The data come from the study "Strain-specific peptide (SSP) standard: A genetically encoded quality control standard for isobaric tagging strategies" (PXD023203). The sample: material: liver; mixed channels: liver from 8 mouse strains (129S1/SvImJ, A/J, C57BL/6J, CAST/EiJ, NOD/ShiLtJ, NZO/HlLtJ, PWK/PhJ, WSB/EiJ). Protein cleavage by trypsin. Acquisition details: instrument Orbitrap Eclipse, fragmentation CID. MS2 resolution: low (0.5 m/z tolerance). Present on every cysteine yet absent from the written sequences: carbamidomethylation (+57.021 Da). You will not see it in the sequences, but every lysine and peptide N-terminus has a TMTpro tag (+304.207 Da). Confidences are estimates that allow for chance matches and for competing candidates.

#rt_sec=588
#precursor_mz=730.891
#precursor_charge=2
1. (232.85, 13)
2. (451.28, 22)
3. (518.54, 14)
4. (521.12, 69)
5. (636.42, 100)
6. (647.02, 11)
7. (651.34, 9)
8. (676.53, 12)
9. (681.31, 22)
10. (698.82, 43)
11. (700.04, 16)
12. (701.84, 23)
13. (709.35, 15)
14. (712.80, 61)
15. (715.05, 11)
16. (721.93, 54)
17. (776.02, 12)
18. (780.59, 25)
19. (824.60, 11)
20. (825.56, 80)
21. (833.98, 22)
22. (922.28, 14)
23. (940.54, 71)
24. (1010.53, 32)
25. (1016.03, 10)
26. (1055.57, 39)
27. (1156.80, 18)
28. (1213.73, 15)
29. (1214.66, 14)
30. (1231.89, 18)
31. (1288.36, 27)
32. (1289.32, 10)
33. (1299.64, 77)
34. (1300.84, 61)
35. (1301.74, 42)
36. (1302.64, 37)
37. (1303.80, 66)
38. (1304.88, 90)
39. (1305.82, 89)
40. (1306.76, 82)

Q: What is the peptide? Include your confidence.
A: TDDGSTEK
Probability correct: 0.99

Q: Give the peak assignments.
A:
y1 451.28
b2 521.12
b3 636.42
y3 681.31
parent-H2O^2+ 721.93
b5 780.59
y5 825.56
y6 940.54
b7 1010.53
y7 1055.57

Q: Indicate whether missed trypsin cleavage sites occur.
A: Count: 0.

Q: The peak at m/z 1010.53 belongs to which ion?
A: The peak at m/z 1010.53 comes from b7, that is, the first 7 residues (TDDGSTE), charge 1+.

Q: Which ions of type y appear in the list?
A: y1, y3, y5, y6 and y7.